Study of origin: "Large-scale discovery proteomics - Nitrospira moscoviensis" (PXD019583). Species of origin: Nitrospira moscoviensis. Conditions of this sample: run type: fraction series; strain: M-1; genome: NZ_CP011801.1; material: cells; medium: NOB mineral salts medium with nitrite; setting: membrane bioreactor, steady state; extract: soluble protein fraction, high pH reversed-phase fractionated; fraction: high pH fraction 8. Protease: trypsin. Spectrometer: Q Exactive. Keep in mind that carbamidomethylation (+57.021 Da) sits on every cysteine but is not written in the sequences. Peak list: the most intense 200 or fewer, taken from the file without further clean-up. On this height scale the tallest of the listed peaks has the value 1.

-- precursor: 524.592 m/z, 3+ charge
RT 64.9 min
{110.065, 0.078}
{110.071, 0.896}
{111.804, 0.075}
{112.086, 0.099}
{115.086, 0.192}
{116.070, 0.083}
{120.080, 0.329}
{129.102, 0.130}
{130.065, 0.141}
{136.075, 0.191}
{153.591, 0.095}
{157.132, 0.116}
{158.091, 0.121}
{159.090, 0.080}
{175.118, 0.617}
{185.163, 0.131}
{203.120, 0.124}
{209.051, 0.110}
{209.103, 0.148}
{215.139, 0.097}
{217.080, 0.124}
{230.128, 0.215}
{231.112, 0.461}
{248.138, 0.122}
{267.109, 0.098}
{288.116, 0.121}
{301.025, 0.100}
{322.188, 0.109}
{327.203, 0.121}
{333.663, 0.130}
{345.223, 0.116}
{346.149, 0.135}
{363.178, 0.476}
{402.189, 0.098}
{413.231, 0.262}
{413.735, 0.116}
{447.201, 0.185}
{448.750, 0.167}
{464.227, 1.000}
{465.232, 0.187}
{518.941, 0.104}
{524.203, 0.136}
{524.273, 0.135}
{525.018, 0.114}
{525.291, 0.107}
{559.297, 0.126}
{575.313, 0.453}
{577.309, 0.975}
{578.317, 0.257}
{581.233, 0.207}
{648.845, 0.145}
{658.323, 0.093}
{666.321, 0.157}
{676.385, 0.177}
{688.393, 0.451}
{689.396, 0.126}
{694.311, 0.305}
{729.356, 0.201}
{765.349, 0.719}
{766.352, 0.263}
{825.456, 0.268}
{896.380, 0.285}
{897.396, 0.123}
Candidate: AADEHGLAMVLTGMR
Confidence: 0.99
Mods: none
Monoisotopic mass: 1570.7596 Da
From protein: Bifunctional purine biosynthesis protein PurH (purH, A0A0K2GBZ2)
Organism: Nitrospira moscoviensis
Neutral mass: 1570.754 Da
Order not fixed by the main ion series: A1-G6, G13-M14
What each peak is: imm H = 110.07, imm R-17 = 112.09, a2 = 115.09, y1-17 = 158.09, y1 = 175.12, int. LT = 215.14, int. EH = 267.11, y3-17 = 346.15, y3 = 363.18, y4-17 = 447.20, y4 = 464.23, y4 isotope = 465.23, y5-18 = 559.30, y5 = 577.31, y5 isotope = 578.32, b6 = 581.23, a7 = 666.32, b7 = 694.31, b8 = 765.35, b8 isotope = 766.35, b9 = 896.38